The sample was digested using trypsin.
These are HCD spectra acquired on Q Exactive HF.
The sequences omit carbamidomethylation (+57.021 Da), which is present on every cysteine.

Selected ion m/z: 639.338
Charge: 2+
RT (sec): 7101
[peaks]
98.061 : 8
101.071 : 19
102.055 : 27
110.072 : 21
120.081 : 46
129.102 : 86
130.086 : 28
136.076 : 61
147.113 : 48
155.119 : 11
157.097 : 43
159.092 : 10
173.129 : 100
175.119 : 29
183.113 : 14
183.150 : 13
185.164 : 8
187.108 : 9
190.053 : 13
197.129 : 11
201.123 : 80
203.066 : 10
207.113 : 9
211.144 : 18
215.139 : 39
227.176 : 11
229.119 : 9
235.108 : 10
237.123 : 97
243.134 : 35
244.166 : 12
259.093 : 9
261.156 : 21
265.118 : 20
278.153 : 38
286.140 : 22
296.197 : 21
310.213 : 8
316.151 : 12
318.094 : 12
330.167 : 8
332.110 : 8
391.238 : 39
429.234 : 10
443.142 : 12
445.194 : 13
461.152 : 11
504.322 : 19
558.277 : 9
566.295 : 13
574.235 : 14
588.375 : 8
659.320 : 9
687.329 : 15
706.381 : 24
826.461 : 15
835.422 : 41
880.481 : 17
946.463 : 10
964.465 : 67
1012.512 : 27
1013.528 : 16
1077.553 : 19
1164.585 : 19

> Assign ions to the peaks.
102.055 = immonium E, 129.102 = y(1)-H2O, 130.086 = y(1)-NH3, 147.113 = y(1), 173.129 = a(2), 183.113 = b(2)-H2O, 201.123 = b(2), 278.153 = y(2), 296.197 = b(3)-H2O, 316.151 = internal-SDI, 330.167 = internal-SIE, 332.110 = internal-ESD, 391.238 = y(3), 429.234 = internal-SDIL, 445.194 = internal-ESDI, 461.152 = internal-EESD, 504.322 = y(4), 659.320 = b(6), 706.381 = y(6), 835.422 = y(7), 946.463 = y(8)-H2O, 964.465 = y(8), 1077.553 = y(9), 1164.585 = y(10)

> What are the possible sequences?
LSIEESDILMK - 99%

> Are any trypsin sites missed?
Count: 0.

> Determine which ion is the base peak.
m/z 173.129 is assigned as a(2), that is, the first 2 residues (LS), charge 1+, minus CO.